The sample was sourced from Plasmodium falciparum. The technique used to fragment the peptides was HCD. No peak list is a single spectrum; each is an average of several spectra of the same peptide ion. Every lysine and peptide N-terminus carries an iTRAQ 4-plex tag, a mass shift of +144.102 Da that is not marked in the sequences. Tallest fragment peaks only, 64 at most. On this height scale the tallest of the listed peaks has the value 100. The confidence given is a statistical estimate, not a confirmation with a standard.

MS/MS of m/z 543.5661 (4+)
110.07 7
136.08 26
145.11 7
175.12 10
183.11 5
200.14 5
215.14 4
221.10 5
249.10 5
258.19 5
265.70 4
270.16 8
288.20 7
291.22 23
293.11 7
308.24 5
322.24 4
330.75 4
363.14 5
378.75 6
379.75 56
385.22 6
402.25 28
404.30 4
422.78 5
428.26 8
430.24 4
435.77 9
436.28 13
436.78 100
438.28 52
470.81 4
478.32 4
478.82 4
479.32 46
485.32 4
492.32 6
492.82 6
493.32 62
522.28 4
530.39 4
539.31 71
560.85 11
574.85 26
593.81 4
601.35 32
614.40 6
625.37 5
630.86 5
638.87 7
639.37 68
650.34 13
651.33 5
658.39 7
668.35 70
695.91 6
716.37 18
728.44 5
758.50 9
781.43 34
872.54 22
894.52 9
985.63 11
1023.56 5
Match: LKIDNIYEIIEHNLR [0.99]
Modifications: only the fixed ones | Elemental formula: C93[13C]6H163N25[15N]2O27 | Theoretical neutral mass: 2170.2354 Da | Matched intensity: 67% | Bonds covered: 14 of 14 | Order not shown by the fragments: none
Identified fragments:
| m/z | ion |
|---|---|
| 110.07 | immonium H |
| 136.08 | immonium Y |
| 145.11 | cleaved tag |
| 175.12 | y1 |
| 258.19 | b1 |
| 265.70 | b2++ |
| 270.16 | y4++ |
| 288.20 | y2 |
| 293.11 | int YE |
| 322.24 | b3++ |
| 379.75 | b4++ |
| 385.22 | y3-NH3 |
| 402.25 | y3 |
| 428.26 | b5-NH3++ |
| 436.78 | b5++ |
| 493.32 | b6++ |
| 522.28 | y4-NH3 |
| 530.39 | b2 |
| 539.31 | y4 |
| 574.85 | b7++ |
| 593.81 | y9++ |
| 630.86 | b8-NH3++ |
| 639.37 | b8++ |
| 668.35 | y5 |
| 695.91 | b9++ |
| 758.50 | b4 |
| 781.43 | y6 |
| 872.54 | b5 |
| 894.52 | y7 |
| 985.63 | b6 |
| 1023.56 | y8 |